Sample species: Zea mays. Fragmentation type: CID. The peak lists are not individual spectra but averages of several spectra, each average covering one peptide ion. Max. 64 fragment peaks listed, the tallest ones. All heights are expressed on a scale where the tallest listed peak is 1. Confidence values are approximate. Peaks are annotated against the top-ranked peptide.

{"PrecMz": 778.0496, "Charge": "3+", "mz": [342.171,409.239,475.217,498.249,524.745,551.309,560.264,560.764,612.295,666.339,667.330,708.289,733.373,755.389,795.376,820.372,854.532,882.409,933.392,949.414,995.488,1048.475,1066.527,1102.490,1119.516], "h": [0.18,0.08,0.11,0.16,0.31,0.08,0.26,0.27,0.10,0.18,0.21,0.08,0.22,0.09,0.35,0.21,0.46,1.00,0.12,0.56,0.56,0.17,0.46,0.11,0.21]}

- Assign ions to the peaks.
  - 409.24: y3
- 551.31: y5
- 666.34: y6
- 795.38: y7
- 882.41: y8
- 995.49: y9
- 498.25: y9++
- 1066.53: y10
- 342.17: b3
- 820.37: b7
- 949.41: b8
- 1048.48: b9
- 1119.52: b10
- 1102.49: b10-NH3

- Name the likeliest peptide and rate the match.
  NQVYSDLEVAFAISEDAAVYK - 0.99

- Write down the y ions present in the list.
  y3, y5, y6, y7, y8, y9 and y10.

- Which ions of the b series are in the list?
  b3, b7, b8, b9 and b10.

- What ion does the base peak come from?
  The peak at m/z 882.409 belongs to y8, i.e. the last 8 residues (SEDAAVYK), charge 1+.